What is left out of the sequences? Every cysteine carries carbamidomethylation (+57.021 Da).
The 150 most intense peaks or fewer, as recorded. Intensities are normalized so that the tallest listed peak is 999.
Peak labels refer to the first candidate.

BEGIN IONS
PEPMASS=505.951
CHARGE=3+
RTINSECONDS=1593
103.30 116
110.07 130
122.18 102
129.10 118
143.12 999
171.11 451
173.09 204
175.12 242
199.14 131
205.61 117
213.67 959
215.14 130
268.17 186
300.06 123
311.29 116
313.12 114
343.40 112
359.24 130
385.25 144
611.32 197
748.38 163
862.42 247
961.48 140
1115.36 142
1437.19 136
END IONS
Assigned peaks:
175.12 → y1
359.24 → y3
611.32 → y5
748.38 → y6
862.42 → y7
961.48 → y8
171.11 → b2
385.25 → b4
143.12 → a2
173.09 → int(TA)
199.14 → int(VV)
215.14 → int(LT)
110.07 → Imm-H
Best candidate: AVLTAVVNHHDALR
Assignment confidence: 99%
Mods: none
Chemical formula: C66H110N22O19
Calculated mass: 1514.8318 Da
Bonds covered: 8 of 13
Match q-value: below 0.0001
Source protein: Phenolphthiocerol/phthiocerol polyketide synthase subunit E (ppsE, P9WQE1)
Protein positions: 1058-1071
Protein's organism: Mycobacterium tuberculosis
Neutral mass: 1514.831 Da

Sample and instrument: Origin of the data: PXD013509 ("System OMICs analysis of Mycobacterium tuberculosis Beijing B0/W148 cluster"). The sample was sourced from Mycobacterium tuberculosis. Experimental condition: material: cells; medium: Middlebrook 7H9 with OADC; extract: whole-cell lysate, in-gel trypsin digest. Proteins were digested with trypsin. Note that the instrument was Q Exactive.